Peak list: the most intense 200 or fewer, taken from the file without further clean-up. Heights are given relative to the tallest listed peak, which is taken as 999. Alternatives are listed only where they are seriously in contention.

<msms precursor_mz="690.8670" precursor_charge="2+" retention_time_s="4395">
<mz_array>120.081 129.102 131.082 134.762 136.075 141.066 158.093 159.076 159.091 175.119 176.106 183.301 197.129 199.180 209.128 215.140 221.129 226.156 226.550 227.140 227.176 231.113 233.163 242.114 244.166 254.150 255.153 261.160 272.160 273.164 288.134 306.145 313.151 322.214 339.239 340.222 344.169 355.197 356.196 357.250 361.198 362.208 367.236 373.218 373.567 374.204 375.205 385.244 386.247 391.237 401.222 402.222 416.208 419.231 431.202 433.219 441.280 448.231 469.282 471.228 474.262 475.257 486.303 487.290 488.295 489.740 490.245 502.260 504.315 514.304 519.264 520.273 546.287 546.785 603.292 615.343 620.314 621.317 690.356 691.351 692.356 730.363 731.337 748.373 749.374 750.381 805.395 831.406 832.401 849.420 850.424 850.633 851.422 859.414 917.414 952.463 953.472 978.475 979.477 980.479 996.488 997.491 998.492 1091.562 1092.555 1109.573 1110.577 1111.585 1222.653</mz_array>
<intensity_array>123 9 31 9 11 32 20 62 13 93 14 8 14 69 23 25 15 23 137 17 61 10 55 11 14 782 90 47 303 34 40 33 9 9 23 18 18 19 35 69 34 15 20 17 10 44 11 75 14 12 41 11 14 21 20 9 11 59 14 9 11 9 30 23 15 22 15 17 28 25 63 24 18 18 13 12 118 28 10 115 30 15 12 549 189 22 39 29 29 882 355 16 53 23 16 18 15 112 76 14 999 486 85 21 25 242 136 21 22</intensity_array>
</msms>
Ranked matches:
1. GTLLFTGATASWR - very strong
Molecular formula: C63H97N17O18 | Precursor mass error: -0.2 ppm | Share of listed intensity explained: 87% | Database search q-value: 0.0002 | Observed mass: 1379.719 Da | Residues whose order the peaks leave open: G1-T2, G7-A8
Fragment annotation:
120.08: imm(F)
131.08: a2+
141.07: b2-H2O+
158.09: y1-NH3+
159.08: b2+
159.09: imm(W)
175.12: y1+
197.13: internal TL-H2O
199.18: internal LL-CO
215.14: internal TL
227.18: internal LL
233.16: internal LF-CO
244.17: a3+
254.15: b3-H2O+
255.15: b3-H2O+ M+1
261.16: internal LF
272.16: b3+
273.16: b3+ M+1
288.13: internal FTG-H2O
306.15: internal FTG
344.17: y2-NH3+
357.25: a4+
361.20: y2+
362.21: internal LFT
367.24: b4-H2O+
385.24: b4+
386.25: b4+ M+1
416.21: y8-H2O++
419.23: internal LFTG
431.20: y3-NH3+
448.23: y3+
489.74: y9-H2O++
490.25: y9-H2O++ M+1
514.30: b5-H2O+
519.26: y4+
546.29: y10-H2O++
546.79: y10-H2O++ M+1
603.29: y5-NH3+
620.31: y5+
621.32: y5+ M+1
730.36: y7-H2O+
748.37: y7+
749.37: y7+ M+1
750.38: y7+ M+2
831.41: y8-H2O+
832.40: y8-NH3+
849.42: y8+
850.42: y8+ M+1
851.42: y8+ M+2
978.48: y9-H2O+
979.48: y9-H2O+ M+1
980.48: y9-H2O+ M+2
996.49: y9+
997.49: y9+ M+1
998.49: y9+ M+2
1091.56: y10-H2O+
1092.56: y10-NH3+
1109.57: y10+
1110.58: y10+ M+1
1111.59: y10+ M+2
1222.65: y11+

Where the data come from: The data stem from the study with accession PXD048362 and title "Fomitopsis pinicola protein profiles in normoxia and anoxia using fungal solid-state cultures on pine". The sample was prepared from Fomitopsis pinicola. The peptides result from digestion with trypsin. Data were collected on Orbitrap Exploris 480.